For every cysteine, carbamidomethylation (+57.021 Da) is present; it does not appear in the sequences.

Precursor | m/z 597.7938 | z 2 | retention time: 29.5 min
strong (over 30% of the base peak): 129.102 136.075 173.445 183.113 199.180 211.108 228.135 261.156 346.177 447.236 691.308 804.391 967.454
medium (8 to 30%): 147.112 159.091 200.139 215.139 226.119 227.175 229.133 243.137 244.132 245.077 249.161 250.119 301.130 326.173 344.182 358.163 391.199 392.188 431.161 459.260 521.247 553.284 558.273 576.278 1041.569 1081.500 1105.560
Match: LNYLDEWNK (confidence 99%)
Calculated mass: 1193.5717 Da
Explained intensity: 62%
Bond coverage: 8 of 8
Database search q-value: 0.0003
Observed mass: 1193.573 Da
Peak labels: 228.135 is b2+, 691.308 is y5+, 261.156 is y2+, 804.391 is y6+, 967.454 is y7+, 447.236 is y3+, 211.108 is b2-NH3+, 136.075 is immonium Y, 129.102 is y1-H2O+, 576.278 is y4+, 159.091 is immonium W, 391.199 is b3+, 200.139 is a2+, 1081.500 is y8+, 147.112 is y1+, 245.077 is int. DE, 558.273 is y4-H2O+, 358.163 is int. LDE, 244.132 is y2-NH3+, 301.130 is int. WN

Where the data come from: Origin (species): Fusobacterium nucleatum subsp. nucleatum ATCC 23726. Sample conditions: strain: ATCC 23726. The peptides come from proteins digested with trypsin. Recorded with HCD fragmentation (instrument: Orbitrap Fusion).